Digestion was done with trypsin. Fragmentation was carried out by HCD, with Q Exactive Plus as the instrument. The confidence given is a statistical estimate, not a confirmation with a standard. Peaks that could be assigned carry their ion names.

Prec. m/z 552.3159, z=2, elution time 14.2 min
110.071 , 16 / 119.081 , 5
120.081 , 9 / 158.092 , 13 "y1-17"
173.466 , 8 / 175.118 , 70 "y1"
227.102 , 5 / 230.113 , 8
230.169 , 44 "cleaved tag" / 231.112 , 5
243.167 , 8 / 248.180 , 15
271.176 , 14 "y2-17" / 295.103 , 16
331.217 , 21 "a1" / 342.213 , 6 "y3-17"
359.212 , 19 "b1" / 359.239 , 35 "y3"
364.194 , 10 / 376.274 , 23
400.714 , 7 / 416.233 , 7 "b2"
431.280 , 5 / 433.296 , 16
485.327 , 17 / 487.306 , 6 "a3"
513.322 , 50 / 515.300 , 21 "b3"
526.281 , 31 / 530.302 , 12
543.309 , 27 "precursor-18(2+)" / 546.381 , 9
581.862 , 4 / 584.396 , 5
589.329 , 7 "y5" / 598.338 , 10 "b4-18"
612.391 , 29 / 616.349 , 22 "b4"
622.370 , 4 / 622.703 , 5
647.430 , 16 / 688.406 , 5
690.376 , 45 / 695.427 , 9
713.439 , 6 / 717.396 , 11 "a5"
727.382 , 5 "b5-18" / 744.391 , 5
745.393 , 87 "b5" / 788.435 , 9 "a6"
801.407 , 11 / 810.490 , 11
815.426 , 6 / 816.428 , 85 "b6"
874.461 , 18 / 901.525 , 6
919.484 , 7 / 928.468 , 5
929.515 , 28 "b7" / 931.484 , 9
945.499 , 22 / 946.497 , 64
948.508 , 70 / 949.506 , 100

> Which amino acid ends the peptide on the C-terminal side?
Arginine (R).

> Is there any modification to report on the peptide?
Yes, the peptide bears a TMT 6/10/11-plex tag on the N-terminus.

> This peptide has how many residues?
It contains 8 residues.

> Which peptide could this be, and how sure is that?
{"(+229.16)-EGVTEALR": 0.99}